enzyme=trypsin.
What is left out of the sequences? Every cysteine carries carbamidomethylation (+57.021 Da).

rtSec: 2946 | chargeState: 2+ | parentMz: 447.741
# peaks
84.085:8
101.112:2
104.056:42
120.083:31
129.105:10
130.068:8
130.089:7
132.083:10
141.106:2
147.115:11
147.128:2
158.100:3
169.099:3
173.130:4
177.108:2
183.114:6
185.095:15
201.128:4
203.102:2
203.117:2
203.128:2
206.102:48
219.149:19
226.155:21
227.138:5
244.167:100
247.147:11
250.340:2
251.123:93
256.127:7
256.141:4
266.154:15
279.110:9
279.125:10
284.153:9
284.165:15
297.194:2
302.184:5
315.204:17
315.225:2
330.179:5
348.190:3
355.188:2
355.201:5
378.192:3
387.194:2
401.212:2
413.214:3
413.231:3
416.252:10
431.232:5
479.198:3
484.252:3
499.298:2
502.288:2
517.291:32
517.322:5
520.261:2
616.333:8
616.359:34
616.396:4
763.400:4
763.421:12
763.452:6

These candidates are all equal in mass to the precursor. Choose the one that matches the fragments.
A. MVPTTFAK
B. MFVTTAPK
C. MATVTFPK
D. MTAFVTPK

Option: B; peptide: MFVTTAPK.

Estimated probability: 0.99
Assignments: 244.167: y2, 251.123: a2, 616.359: y6, 517.291: y5, 120.083: imm F, 226.155: y2-18, 219.149: int FV-28, 315.204: y3, 763.421: y7, 247.147: int FV, 147.115: y1, 129.105: y1-18, 416.252: y4, 227.138: y2-17, 169.099: int AP, 378.192: b3, 203.102: int TT, 297.194: y3-18